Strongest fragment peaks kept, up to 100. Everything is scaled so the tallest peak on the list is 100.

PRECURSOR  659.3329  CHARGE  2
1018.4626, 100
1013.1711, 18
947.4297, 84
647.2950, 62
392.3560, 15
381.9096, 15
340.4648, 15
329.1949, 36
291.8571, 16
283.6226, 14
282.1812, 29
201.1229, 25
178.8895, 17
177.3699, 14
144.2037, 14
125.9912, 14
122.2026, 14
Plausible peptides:
#1 ISVASNVC(+57.02)GTPGR, 90%
Mods: carbamidomethylation on C8 | Monoisotopic mass: 1316.6507 Da | Matched intensity: 67% | Bonds covered: 5 of 12 | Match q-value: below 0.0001 | Source protein: Anhydromevalonate phosphate decarboxylase (NVIE_013060, A0A060HPR1) | Location: 61-73 | Taxon: Nitrososphaera viennensis | Neutral mass: 1316.651 Da
Peaks accounted for: b_2 201.1229 | b_3-H2O 282.1812 | y_3 329.1949 | y_6 647.2950 | y_9 947.4297 | y_10 1018.4626

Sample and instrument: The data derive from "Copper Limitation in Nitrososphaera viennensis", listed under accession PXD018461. Derived from Nitrososphaera viennensis EN76. Experimental condition: strain: EN76; material: cells; treatment: copper limitation (TETA chelator); time: 13 days; extract: TRIzol protein extract. The protein sample was treated with trypsin for digestion. The instrument in this experiment was Q Exactive Plus. Charge deconvolution was applied to those fragments whose charge was readable.